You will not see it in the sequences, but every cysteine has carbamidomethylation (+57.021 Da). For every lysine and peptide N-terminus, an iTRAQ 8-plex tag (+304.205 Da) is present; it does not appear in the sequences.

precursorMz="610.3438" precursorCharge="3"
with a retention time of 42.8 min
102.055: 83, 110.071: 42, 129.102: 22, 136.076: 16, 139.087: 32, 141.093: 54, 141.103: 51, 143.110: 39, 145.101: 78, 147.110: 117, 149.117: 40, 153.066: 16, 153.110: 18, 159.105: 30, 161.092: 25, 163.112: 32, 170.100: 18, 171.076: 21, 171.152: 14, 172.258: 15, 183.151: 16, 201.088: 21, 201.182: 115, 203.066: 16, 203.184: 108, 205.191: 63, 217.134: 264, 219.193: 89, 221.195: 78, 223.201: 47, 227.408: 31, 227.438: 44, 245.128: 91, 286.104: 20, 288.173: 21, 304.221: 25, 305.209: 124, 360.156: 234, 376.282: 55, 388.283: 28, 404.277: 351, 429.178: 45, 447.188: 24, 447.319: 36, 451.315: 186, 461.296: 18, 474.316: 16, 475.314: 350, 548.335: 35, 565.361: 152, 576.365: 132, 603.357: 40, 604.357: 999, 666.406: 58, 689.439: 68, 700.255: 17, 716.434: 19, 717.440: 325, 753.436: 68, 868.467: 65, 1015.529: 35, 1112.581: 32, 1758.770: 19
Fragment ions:
  451.32 y1
  565.36 y2
  666.41 y3
  753.44 y4
  868.47 y5
  1015.53 y6
  1112.58 y7
  404.28 b1
  475.31 b2
  604.36 b3
  717.44 b4
  548.34 y2-NH3
  376.28 a1
  447.32 a2
  576.37 a3
  203.07 internal-N(deam)S
  217.13 internal-PF-CO
  245.13 internal-PF
  360.16 internal-PFN(deam)
  102.06 imm(E)
  305.21 whole tag
Top hit: VAEIPFN(deam)STNK, confident
Formula: C68[13C]14H133N19[15N]2O25
Theoretical neutral mass: 1828.0192 Da
Precursor mass error: -5.3 ppm
Neutral mass: 1828.010 Da

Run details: Sampled organism(s): Capra hircus. Sample details: strain: Anhui white goat; material: ovary; itraq mix: prepubertal and pubertal ovaries. Digest: trypsin. Which instrument? Q Exactive HF.